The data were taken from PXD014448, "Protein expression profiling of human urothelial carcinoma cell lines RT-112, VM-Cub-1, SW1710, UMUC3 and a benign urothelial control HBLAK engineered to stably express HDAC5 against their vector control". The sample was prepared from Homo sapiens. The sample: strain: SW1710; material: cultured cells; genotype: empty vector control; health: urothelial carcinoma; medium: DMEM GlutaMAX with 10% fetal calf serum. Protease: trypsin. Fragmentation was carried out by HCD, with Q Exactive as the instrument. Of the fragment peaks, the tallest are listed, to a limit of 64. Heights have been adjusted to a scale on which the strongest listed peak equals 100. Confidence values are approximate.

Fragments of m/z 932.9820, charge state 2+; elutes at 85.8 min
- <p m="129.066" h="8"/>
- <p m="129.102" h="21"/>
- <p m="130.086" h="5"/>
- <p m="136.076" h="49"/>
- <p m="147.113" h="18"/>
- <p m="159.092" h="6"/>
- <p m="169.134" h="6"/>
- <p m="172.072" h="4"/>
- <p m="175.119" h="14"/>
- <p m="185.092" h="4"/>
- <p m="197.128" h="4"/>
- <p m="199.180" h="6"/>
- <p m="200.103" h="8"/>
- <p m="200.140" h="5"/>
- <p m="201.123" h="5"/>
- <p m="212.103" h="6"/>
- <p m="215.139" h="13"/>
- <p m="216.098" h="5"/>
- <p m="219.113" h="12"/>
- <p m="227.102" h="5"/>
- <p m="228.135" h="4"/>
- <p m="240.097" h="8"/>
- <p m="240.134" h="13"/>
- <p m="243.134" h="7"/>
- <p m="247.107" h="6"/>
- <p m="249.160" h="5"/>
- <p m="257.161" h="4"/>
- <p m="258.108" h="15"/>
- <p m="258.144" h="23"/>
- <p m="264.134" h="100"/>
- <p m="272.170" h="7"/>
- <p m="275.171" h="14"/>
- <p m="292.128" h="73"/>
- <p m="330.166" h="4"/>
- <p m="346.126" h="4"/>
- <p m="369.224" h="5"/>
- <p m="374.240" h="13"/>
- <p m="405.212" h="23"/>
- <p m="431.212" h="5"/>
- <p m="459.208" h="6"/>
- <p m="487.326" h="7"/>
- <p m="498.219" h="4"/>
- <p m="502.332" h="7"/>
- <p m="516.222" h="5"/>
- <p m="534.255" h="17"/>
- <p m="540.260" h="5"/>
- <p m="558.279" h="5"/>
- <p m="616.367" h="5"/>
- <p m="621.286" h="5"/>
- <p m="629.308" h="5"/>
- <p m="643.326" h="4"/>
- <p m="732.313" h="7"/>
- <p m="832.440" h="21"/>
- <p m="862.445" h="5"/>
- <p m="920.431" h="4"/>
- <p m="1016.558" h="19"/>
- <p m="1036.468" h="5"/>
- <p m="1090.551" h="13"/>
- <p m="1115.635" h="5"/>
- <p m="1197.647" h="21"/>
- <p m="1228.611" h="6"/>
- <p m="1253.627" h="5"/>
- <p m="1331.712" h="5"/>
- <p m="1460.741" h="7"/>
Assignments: {"b1": 129.066, "y1-H2O": 129.102, "y1-NH3": 130.086, "Imm-Y": 136.076, "y1": 147.113, "int(VQ-CO)": 200.140, "int(IS)": 201.123, "int(LE-CO)": 215.139, "int(VQ)": 228.135, "int(LE)": 243.134, "y2-H2O": 257.161, "y2-NH3": 258.144, "a2": 264.134, "y2": 275.171, "b2": 292.128, "int(LES)": 330.166, "int(ESE)": 346.126, "y3": 374.240, "b3": 405.212, "int(LESE)": 459.208, "y4": 487.326, "b4": 534.255, "y5": 616.367, "b5": 621.286, "b6-H2O": 732.313, "y7": 832.440, "b8": 920.431, "y9": 1016.558, "y10": 1115.635, "y12": 1331.712, "y13": 1460.741}
Candidates:
1. [Carbamidomethyl]-AYLESEVAISEELVQK | 0.85
2. none of these | 0.15
Elemental formula: C82H133N19O30 | Calculated mass: 1863.9466 Da | Precursor error: +1.5 ppm | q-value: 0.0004 | Protein match: Reticulon-4 (RTN4, Q9NQC3) | Precursor neutral mass: 1863.949 Da | Order not shown by the fragments: S10-E11